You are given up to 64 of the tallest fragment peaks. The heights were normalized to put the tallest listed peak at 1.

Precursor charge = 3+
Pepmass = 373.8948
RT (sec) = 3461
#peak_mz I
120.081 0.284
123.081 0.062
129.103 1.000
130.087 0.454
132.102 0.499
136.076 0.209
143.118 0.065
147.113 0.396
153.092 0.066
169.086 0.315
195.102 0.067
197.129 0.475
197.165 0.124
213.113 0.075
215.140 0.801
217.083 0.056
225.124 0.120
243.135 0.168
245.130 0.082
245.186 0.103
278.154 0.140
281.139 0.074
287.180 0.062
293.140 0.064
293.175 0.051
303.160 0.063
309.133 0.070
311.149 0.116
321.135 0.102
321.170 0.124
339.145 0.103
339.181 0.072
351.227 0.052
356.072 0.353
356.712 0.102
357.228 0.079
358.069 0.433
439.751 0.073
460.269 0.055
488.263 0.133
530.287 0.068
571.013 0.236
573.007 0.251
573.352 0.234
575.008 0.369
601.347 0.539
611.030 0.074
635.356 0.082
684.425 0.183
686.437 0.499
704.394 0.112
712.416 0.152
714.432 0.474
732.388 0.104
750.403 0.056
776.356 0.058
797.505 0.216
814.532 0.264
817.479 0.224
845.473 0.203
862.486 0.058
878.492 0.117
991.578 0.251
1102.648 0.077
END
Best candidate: not identified
Measured neutral mass: 1118.663 Da

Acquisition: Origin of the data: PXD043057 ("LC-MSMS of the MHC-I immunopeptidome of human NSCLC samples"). The biological material was derived from Homo sapiens. Measurement was carried out with no protease digestion. The experiment used orbitrap as its mass spectrometer.